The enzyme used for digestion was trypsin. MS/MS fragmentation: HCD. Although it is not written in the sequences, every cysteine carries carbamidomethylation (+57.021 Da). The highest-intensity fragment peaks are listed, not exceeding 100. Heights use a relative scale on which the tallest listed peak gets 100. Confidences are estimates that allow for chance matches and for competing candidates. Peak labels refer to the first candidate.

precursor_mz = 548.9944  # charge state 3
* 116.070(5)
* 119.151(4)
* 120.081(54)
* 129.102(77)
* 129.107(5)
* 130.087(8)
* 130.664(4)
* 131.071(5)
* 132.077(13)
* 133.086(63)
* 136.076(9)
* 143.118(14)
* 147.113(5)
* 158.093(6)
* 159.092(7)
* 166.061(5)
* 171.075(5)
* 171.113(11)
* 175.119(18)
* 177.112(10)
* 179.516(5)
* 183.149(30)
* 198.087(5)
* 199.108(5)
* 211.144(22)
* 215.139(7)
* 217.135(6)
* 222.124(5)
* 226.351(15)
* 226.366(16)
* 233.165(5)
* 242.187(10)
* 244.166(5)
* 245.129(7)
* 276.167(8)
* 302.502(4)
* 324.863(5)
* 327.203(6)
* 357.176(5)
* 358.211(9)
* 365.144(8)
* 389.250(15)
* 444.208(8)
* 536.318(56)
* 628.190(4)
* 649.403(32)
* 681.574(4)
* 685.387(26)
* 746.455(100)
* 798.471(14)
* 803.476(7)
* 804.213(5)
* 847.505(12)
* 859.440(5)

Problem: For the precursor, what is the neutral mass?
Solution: That works out to 1643.961 Da: (m/z − 1.00728) × 3.

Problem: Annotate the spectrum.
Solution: F immonium at 120.081 | int GI-CO at 143.118 | y1-NH3 at 158.093 | int GI at 171.113 | y1 at 175.119 | int PL-CO at 183.149 | int TP at 199.108 | int PL at 211.144 | int IT at 215.139 | b2 at 242.187 | y2 at 276.167 | int DAGI at 357.176 | int PLF at 358.211 | y3 at 389.250 | y4 at 536.318 | y5 at 649.403 | b7 at 685.387 | y6 at 746.455 | b8 at 798.471 | y7 at 847.505

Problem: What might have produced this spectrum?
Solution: LKLSDAGITPLFLTR (prob. 99%)

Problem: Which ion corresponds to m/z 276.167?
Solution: m/z 276.167 is labelled y2, which refers to the last 2 residues (TR), charge 1+.

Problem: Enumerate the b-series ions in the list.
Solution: b2, b7 and b8.